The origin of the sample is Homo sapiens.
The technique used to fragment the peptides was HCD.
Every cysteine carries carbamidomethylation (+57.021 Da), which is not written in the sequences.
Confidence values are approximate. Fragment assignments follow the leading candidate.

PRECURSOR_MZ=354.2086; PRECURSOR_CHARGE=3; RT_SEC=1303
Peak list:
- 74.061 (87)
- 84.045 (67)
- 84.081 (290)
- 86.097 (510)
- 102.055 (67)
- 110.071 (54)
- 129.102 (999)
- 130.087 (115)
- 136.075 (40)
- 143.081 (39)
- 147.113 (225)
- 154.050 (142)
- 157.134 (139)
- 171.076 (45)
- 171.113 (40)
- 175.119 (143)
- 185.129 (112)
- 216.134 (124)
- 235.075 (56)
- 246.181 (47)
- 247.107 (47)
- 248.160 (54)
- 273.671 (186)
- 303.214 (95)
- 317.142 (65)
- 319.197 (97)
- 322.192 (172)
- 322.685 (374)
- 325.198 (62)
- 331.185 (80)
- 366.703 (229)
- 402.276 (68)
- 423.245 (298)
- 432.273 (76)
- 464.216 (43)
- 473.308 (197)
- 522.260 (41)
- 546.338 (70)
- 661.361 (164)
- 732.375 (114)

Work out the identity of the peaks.
175.119	y1 +R
303.214	y2 +K
546.338	y5 +GSV
273.671	y5^2
661.361	y6 +D
331.185	y6^2
366.703	y7^2 +A
423.245	y8^2 +I
325.198	y9^3 +K
216.134	b2 +SK
84.081	Imm-K-17
86.097	Imm-L/I

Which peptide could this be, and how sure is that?
SKIADGSVKR (0.99)